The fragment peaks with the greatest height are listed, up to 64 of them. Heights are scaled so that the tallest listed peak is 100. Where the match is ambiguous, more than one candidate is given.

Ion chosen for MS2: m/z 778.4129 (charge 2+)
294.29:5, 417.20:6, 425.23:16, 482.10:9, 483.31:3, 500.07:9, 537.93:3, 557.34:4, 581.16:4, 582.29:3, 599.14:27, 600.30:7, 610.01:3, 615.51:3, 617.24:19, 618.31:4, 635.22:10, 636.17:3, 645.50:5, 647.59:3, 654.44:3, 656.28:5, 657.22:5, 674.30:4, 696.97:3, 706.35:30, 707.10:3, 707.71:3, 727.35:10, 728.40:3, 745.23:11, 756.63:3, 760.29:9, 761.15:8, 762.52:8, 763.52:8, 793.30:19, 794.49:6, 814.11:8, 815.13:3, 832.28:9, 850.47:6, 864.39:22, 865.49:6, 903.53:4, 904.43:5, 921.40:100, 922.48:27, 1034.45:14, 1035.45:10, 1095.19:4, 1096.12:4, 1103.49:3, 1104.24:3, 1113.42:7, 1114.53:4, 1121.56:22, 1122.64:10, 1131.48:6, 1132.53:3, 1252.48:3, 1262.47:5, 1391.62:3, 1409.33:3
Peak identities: y3+ +MFK (425.23) | y6+ +PAI (706.35) | y7+ +S (793.30) | y8+ +A (864.39) | y9+ +G (921.40) | y10+ +I (1034.45) | y11+ +S (1121.56) | y13++ +SV (654.44) | b6+ (635.22) | b8+ +GA (763.52) | b9+ +S (850.47) | b12+ +PAI (1131.48) | b13+ +M (1262.47) | y9-NH3+ (904.43) | b4-H2O+ (417.20) | b6-H2O+ (617.24) | b7-H2O+ (674.30) | b8-H2O+ (745.23) | b9-H2O+ (832.28) | b6-H2O+ iso1 (618.31) | b6+ iso1 (636.17) | y7+ iso1 (794.49) | y8+ iso1 (865.49) | y9+ iso1 (922.48) | y10+ iso1 (1035.45) | y11+ iso1 (1122.64) | b12+ iso1 (1132.53)
ID: FTSVSIGASPAIMFK, probability 99%
Modifications: none
Chemical formula: C72H114N16O20S
Calculated mass: 1554.8116 Da
Precursor error: -0.2 ppm
Matched intensity: 66%
Cleavages seen: 9 of 14
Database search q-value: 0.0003
Order taken from the database: F1-T2, S3-V4, P10-I12, F14-K15

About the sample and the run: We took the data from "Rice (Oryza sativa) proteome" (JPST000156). The sample was prepared from Oryza sativa. Shotgun proteogenomics of undifferentiated cultured rice cells to build a proteome database that maps peptides to the rice genome and finds novel gene features. Tryptic digests were analysed unfractionated or after strong cation exchange or isoelectric focusing fractionation. Recorded for this sample: material: undifferentiated cultured cells; extract: tryptic digest. Protease: trypsin. MS/MS acquired on LTQ Orbitrap. Fragment tolerance: 0.5 m/z.